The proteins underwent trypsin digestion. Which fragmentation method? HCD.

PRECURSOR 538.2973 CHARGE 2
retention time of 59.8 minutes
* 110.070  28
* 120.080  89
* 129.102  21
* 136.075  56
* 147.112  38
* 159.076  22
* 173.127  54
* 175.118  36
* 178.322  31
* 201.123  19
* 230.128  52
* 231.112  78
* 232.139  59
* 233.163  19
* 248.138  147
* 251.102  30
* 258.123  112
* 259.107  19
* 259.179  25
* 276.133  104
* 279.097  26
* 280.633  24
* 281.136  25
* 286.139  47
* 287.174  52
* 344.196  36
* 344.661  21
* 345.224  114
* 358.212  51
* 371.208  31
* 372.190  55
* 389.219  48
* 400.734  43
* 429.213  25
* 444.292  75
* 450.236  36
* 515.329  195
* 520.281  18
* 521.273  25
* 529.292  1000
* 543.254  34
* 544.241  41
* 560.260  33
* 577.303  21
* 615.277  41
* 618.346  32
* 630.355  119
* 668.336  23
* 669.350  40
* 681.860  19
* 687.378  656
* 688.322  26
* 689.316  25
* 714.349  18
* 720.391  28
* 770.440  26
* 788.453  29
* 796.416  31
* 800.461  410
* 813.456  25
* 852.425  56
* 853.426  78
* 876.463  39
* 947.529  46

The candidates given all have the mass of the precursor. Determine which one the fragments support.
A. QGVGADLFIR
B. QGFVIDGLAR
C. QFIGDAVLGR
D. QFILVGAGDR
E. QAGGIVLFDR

It is C, QFIGDAVLGR. Matched b and y fragment ions: 2 for A, 2 for B, 13 for C, 8 for D and 2 for E.

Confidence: confident
Assignments: 529.292 (parent-H2O++), 687.378 (y7), 800.461 (y8), 515.329 (y5), 248.138 (a2), 630.355 (y6), 345.224 (y3), 258.123 (b2-H2O), 276.133 (b2), 120.080 (immonium F), 444.292 (y4), 232.139 (y2), 372.190 (b3-NH3), 389.219 (b3), 286.139 (int IGD), 947.529 (y9), 400.734 (y8++), 544.241 (b5-NH3), 615.277 (b6-NH3), 344.196 (y7++), 175.118 (y1), 543.254 (b5-H2O), 371.208 (b3-H2O), 429.213 (b4-NH3), 259.107 (b2-NH3), 714.349 (b7-NH3)